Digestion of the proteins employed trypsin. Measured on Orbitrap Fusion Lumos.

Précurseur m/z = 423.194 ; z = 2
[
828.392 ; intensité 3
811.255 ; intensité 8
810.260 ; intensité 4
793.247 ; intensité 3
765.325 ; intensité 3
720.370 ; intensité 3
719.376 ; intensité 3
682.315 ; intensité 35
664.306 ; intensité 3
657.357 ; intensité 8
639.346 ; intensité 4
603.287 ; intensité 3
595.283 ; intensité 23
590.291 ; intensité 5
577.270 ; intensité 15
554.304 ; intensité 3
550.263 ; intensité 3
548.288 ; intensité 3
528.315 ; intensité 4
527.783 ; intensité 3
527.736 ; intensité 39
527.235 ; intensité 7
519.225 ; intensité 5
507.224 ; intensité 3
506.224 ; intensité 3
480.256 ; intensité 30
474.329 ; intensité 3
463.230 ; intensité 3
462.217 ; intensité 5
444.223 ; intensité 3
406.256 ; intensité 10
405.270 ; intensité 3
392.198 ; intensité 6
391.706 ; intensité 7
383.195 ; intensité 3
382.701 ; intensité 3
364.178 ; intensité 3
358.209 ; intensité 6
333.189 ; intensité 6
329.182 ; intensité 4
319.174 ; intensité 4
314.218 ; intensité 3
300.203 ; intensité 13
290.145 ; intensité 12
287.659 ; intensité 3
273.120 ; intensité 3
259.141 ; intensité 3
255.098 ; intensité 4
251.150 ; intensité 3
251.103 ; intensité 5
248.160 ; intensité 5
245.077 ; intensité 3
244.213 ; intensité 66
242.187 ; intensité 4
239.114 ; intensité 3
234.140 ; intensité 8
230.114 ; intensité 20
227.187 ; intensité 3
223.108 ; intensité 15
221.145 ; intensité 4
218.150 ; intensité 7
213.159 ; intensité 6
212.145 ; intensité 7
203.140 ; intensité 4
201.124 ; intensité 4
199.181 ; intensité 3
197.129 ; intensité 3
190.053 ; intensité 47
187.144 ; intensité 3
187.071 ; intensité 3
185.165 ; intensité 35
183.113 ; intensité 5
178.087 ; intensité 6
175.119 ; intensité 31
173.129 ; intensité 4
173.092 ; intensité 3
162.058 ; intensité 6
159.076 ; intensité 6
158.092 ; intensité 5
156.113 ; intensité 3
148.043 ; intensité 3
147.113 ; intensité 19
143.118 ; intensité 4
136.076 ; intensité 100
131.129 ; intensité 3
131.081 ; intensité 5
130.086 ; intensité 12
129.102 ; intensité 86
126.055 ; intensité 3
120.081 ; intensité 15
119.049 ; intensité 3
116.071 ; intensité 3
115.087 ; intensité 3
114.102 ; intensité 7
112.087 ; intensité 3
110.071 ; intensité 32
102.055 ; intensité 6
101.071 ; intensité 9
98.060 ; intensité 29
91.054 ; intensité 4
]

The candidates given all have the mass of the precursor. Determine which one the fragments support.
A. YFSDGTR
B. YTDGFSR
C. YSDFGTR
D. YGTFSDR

C; YSDFGTR.

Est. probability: 98%
Peak identities: 112.09 imm. R-NH3; 120.08 imm. F; 136.08 imm. Y; 158.09 y1-NH3; 175.12 y1; 223.11 a2; 251.10 b2; 259.14 y2-NH3; 333.19 y3; 463.23 y4-NH3; 480.26 y4; 577.27 y5-H2O; 595.28 y5; 664.31 y6-H2O; 682.32 y6